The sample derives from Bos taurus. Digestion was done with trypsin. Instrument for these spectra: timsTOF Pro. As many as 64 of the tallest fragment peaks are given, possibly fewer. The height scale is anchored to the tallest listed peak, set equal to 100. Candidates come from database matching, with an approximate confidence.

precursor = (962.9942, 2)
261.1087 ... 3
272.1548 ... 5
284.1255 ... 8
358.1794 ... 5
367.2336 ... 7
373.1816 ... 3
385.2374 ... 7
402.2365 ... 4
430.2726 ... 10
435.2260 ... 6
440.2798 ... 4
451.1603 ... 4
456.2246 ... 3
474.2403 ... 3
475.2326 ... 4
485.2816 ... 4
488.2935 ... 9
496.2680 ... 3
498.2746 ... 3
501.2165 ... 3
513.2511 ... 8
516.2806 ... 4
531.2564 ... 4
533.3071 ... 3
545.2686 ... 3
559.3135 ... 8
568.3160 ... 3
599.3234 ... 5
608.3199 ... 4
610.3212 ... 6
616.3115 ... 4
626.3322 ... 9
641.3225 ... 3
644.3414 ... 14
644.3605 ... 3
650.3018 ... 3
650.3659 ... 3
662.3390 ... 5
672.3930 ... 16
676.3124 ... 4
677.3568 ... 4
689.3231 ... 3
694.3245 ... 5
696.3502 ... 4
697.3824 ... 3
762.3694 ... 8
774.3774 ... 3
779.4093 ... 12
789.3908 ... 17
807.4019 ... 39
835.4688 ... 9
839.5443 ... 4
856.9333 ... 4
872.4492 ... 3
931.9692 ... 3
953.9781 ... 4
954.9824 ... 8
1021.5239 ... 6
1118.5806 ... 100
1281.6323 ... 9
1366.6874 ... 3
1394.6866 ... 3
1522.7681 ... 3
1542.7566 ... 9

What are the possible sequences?
LGLTMQYPEGYLEALAR (0.99)

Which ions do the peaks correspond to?
y4 430.2726, y5 559.3135, y6 672.3930, y7 835.4688, y9 1021.5239, y10 1118.5806, y11 1281.6323, y11 2+ 641.3225, b4 385.2374, b5 516.2806, b6 644.3414, b7 807.4019, b12 1366.6874, y12-H2O 2+ 696.3502, y13-NH3 2+ 762.3694, b4-H2O 367.2336, b5-H2O 498.2746, b6-H2O 626.3322, b7-H2O 789.3908, a7 779.4093, prec-H2O 2+ 953.9781

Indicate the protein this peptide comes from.
E3 ubiquitin-protein ligase UHRF1 (UHRF1, A7E320), residues 605 to 621.